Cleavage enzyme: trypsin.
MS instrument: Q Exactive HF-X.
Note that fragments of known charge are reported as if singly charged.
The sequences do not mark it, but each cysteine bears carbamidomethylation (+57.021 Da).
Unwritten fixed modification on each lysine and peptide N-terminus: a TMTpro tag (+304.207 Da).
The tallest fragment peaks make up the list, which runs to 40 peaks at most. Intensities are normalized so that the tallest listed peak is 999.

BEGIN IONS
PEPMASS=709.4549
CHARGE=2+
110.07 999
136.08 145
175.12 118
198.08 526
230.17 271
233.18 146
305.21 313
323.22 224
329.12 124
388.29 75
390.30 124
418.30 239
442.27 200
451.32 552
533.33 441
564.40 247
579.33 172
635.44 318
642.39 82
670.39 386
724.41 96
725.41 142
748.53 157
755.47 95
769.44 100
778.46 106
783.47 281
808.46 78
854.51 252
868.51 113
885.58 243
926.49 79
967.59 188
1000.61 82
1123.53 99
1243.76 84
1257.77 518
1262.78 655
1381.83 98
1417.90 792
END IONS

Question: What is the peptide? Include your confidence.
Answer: LDHLALK, high, 99%

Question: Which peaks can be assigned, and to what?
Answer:
110.07 → immonium H
305.21 → cleaved tag
390.30 → a_1
418.30 → b_1
451.32 → y_1
533.33 → b_2
564.40 → y_2
635.44 → y_3
642.39 → a_3
670.39 → b_3
748.53 → y_4
755.47 → a_4
783.47 → b_4
854.51 → b_5
885.58 → y_5
967.59 → b_6
1000.61 → y_6
1417.90 → prec

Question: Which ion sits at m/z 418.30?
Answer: The ion at m/z 418.30 is b_1, corresponding to the first residue (L), charge 1+.